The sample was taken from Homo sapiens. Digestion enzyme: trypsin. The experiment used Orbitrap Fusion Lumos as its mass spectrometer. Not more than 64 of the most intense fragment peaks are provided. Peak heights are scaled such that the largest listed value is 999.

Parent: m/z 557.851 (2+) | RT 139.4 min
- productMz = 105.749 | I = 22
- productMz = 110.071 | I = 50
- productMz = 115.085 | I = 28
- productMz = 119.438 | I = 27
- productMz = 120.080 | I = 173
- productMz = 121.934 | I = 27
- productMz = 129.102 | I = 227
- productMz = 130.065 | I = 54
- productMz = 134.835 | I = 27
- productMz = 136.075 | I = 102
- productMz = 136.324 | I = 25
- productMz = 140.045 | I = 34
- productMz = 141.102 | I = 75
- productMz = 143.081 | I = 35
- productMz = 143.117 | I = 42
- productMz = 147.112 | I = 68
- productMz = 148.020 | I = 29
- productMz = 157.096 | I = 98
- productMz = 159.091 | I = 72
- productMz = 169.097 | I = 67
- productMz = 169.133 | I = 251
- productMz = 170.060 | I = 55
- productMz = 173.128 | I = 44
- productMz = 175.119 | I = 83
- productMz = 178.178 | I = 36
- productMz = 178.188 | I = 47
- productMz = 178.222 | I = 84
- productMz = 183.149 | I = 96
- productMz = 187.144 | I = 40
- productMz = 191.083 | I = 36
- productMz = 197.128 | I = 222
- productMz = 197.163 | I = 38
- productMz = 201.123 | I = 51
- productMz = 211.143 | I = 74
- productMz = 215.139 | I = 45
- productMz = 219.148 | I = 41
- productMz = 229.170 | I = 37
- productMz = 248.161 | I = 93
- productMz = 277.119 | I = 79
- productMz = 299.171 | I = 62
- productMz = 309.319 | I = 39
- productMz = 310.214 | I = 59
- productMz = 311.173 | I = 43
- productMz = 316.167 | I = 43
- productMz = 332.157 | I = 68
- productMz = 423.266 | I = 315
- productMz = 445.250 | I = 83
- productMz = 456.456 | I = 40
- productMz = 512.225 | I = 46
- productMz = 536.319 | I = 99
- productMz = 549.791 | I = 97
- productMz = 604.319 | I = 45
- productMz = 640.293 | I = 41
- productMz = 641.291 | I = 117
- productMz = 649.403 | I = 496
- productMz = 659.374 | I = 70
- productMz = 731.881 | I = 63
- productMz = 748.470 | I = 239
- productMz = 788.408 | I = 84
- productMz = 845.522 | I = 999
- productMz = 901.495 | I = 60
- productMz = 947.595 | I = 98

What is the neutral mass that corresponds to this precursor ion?
1113.687 Da. Working: subtract the proton mass 1.00728 from the m/z, then multiply by 2.

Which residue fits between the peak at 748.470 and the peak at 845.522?
The gap amounts to 97.052; the matching residue is proline (P) at residue mass 97.053.

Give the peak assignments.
[(175.119, "y1 +R"), (536.319, "y4 +TFL"), (649.403, "y5 +L"), (748.470, "y6 +V"), (845.522, "y7 +P"), (423.266, "y7 2+"), (157.096, "b2 +GV"), (129.102, "a2"), (169.133, "int(PV-CO)"), (183.149, "int(IP-CO)"), (187.144, "int(LT-CO)"), (197.128, "int(PV)"), (211.143, "int(IP)"), (215.139, "int(LT)"), (310.214, "int(VIP)"), (120.080, "F immonium")]

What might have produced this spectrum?
GVIPVLTFLR
Match probability: 99%

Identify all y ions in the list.
y1, y4, y5, y6 and y7.

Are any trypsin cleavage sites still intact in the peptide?
No.